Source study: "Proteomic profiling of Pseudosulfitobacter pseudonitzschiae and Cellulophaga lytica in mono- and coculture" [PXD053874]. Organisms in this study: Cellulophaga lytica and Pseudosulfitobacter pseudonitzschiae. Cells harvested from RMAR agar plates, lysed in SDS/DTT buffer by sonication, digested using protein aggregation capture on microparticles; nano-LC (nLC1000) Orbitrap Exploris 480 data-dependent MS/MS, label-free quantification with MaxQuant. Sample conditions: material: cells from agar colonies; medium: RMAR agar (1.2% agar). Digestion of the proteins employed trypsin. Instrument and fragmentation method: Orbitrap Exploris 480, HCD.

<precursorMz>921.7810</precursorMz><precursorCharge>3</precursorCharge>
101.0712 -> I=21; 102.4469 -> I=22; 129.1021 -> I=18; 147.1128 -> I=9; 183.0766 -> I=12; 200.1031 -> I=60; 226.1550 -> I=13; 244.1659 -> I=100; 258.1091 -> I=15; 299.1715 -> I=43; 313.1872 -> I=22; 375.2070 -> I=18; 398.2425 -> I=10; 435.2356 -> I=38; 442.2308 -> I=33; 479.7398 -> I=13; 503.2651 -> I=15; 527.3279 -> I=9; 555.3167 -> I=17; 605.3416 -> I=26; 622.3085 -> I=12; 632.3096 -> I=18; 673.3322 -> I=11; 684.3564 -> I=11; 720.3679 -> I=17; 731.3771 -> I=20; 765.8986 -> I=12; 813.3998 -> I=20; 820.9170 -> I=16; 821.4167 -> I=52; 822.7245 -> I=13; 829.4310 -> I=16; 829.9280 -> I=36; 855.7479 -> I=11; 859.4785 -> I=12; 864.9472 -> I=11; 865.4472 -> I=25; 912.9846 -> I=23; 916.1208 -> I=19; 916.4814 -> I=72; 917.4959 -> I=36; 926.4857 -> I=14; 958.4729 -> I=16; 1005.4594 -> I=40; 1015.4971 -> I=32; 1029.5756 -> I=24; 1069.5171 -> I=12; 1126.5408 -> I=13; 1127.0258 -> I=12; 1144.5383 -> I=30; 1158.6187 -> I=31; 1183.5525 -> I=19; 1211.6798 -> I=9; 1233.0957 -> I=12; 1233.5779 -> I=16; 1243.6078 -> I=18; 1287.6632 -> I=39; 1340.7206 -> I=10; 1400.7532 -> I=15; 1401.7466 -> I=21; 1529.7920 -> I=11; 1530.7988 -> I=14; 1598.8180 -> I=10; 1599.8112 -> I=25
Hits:
- AQVVNNKPDFEFMVEGHTDAVPYR, probability 99%
Modifications: none
Formula: C123H183N33O38S
Theoretical neutral mass: 2762.3122 Da
Precursor error: +3.2 ppm
Intensity explained: 34%
Backbone bonds with an ion: 12 of 23
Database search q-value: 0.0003
Protein match: OmpA/MotB domain protein (Celly_2774, F0RB14)
Position in protein: 181-204
Protein's organism: Cellulophaga lytica
Specificity: one end was not made by the enzyme
Peak annotations: 101.07: immonium Q; 183.08: b2-NH3; 200.10: b2; 299.17: b3; 313.19: int. VVN; 398.24: b4; 435.24: y3; 479.74: y8(2+); 605.34: y5; 622.31: y11(2+); 720.37: y6; 821.42: y7; 958.47: y8; 1005.46: y17(2+); 1015.50: y9; 1144.54: y10; 1183.55: y20(2+); 1243.61: y11